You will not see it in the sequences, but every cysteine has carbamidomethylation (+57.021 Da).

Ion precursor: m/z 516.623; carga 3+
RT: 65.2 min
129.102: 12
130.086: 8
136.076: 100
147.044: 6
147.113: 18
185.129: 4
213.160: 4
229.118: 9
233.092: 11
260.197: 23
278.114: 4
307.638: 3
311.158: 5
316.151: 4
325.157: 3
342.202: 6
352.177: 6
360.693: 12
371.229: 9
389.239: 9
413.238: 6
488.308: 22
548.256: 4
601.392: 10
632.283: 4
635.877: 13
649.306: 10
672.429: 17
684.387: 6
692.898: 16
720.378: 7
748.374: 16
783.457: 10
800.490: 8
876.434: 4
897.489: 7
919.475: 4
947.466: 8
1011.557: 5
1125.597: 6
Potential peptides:
  YNNRTVQAIVELK (99%)
PTMs: none
Bond coverage: 11 of 12
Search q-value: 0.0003
Specificity: one end was not made by the enzyme
Fragment annotation:
129.102: 12 y1-18
130.086: 8 y1-17
136.076: 100 immonium Y
147.044: 6 ?
147.113: 18 y1
185.129: 4 internal AI
213.160: 4 internal IV
229.118: 9 internal VE
233.092: 11 ?
260.197: 23 y2
278.114: 4 b2
307.638: 3 ?
311.158: 5 ?
316.151: 4 b5-18^2+
325.157: 3 b5^2+
342.202: 6 internal IVE
352.177: 6 ?
360.693: 12 ?
371.229: 9 y3-18
389.239: 9 y3
413.238: 6 internal AIVE
488.308: 22 y4
548.256: 4 b4
601.392: 10 y5
632.283: 4 b5-17
635.877: 13 y11^2+
649.306: 10 b5
672.429: 17 y6
684.387: 6 y12-17^2+
692.898: 16 y12^2+
720.378: 7 a6
748.374: 16 b6
783.457: 10 y7-17
800.490: 8 y7
876.434: 4 b7
897.489: 7 ?
919.475: 4 a8
947.466: 8 b8
1011.557: 5 ?
1125.597: 6 ?

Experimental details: The protein sample was treated with trypsin for digestion. Run on Orbitrap Exploris 480, fragmented with HCD.